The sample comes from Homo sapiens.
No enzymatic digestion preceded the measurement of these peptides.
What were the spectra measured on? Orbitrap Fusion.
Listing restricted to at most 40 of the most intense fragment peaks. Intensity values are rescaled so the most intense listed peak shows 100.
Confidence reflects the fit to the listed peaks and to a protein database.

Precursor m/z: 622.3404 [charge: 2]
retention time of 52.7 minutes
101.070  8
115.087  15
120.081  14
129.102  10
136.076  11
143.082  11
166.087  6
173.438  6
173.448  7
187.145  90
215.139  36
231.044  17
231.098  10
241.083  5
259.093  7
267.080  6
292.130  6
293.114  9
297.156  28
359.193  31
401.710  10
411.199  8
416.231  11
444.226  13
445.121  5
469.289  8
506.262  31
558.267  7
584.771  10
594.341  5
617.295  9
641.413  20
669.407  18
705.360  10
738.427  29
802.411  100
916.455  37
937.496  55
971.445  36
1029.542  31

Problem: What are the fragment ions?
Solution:
101.070,immonium Q
120.081,immonium F
129.102,y(1)-H2O
187.145,a(2)
215.139,b(2)
297.156,PAQ internal
359.193,y(3)
401.710,y(7)++
411.199,NPAQ internal
444.226,PAQF internal
506.262,y(4)
617.295,y(5)-NH3
705.360,y(6)
802.411,y(7)
916.455,y(8)
1029.542,y(9)

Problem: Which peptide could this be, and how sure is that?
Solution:
1. TIINPAQFPDK - near certain, 99%

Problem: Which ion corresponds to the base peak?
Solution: At m/z 802.411 the ion is y(7), which denotes the last 7 residues (PAQFPDK), charge 1+.

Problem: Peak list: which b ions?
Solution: b2.

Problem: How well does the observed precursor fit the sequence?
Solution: With a calculated m/z of 622.3377, the error comes to +4.3 ppm.

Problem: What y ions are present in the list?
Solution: y3, y4, y6, y7, y8 and y9.